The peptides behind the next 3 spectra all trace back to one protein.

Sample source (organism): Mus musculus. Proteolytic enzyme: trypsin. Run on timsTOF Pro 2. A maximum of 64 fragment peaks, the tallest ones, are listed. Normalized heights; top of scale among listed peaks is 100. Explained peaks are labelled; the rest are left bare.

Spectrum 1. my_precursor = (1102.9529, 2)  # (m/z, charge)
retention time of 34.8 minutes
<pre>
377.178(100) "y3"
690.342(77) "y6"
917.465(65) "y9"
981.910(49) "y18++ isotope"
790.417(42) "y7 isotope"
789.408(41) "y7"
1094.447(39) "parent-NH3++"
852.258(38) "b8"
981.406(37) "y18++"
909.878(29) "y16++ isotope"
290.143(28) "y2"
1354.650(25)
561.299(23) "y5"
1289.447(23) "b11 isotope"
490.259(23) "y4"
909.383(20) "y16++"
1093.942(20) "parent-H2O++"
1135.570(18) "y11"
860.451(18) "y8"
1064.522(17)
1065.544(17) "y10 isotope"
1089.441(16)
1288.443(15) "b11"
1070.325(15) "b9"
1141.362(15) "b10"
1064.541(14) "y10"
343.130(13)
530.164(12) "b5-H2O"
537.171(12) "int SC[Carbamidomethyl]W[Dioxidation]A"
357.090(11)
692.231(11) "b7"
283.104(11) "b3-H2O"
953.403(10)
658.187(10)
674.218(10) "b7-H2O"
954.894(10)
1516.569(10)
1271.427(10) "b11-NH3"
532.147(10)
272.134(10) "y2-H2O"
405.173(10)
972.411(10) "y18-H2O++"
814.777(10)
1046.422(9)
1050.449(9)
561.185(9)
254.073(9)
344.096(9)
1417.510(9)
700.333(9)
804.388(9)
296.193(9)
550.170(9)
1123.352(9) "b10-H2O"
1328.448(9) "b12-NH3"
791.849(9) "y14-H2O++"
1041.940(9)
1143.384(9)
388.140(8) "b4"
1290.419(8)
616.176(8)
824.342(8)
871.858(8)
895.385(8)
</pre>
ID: DQGSC[Carbamidomethyl]GSC[Carbamidomethyl]W[Dioxidation]AFGAVEAISDR
Probability correct: 0.90

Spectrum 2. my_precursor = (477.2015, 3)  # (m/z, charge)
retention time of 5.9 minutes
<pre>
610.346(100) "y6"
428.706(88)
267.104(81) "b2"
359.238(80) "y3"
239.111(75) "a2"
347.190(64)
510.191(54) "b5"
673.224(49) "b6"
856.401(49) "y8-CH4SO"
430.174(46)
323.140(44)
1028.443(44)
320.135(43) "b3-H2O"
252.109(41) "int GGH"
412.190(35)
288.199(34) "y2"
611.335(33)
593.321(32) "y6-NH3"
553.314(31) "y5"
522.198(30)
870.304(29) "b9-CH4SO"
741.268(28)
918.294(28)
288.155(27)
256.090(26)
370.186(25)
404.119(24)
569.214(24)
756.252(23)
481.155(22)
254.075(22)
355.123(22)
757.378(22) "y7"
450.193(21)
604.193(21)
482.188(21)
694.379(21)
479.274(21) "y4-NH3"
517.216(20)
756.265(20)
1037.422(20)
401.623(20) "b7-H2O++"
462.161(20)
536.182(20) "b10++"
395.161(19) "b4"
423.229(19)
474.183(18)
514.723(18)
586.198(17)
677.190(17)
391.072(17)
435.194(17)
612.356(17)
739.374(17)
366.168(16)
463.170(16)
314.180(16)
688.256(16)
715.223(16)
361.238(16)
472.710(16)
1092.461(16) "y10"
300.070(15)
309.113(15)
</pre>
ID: HEAGDM[Dioxidation]M[Oxidation]GGHAIR
Probability correct: 0.90

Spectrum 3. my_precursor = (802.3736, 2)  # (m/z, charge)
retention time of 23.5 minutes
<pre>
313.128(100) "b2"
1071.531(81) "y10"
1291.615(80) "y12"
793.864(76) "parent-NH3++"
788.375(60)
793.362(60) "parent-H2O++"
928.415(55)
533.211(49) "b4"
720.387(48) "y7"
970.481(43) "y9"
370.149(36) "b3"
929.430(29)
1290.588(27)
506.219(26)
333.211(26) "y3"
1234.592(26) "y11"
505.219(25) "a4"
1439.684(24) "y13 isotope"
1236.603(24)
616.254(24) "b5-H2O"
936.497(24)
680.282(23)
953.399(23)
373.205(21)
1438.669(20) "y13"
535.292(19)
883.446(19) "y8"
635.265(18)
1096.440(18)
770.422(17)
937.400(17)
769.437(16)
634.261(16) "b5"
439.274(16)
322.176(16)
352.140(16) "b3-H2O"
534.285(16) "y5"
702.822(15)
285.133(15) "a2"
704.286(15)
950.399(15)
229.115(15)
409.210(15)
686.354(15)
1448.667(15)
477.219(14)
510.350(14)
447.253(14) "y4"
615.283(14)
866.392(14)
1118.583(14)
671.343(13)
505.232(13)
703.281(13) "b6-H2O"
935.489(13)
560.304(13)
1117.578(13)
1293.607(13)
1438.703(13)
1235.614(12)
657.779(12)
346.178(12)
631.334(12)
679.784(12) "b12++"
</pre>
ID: [Formyl]-HFGYTSYSVSNSVK
Probability correct: 0.90

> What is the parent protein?
Cathepsin B (Ctsb, P10605).

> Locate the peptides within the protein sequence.
DQGSCGSCWAFGAVEAISDR (101-120), HFGYTSYSVSNSVK (224-237), HEAGDMMGGHAIR (269-281).

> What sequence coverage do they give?
In residues: 47 of 339, or 14%.